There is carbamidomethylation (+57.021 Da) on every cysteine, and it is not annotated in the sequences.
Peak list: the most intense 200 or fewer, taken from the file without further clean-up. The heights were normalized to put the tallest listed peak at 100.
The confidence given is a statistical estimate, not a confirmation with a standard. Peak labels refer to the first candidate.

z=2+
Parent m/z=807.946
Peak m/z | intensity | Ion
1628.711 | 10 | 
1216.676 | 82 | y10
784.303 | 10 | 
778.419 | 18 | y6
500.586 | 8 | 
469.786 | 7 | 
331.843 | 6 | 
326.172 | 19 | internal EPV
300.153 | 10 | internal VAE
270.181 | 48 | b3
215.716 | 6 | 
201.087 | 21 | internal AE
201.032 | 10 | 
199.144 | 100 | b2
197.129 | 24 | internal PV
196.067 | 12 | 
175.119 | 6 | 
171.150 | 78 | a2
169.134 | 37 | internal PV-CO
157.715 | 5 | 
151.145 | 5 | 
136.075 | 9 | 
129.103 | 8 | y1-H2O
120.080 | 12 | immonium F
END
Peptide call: VVAEPVELAQEFRK
Match confidence: 90%
Chemical formula: C73H119N19O22 | Monoisotopic mass: 1613.8777 Da | Cleavages seen: 4 of 13 | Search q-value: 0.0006 | Source protein: NADH dehydrogenase [ubiquinone] iron-sulfur protein 3, mitochondrial (Ndufs3, Q9DCT2) | Location: 218-231 | Taxon: Mus musculus | Order taken from the database: P5-L8, A9-K14

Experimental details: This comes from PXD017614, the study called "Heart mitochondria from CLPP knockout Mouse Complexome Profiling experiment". In terms of species, the sample is from Mus musculus. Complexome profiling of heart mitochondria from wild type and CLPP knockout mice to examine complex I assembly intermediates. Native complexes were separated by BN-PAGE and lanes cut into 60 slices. Conditions of this sample: material: heart mitochondria; extract: digitonin, BN-PAGE gel slices. Enzymatic digestion was performed using trypsin. Instrument of acquisition: Q Exactive. The peak lists were processed by MaxQuant, which moves fragments of known charge to their 1+ m/z.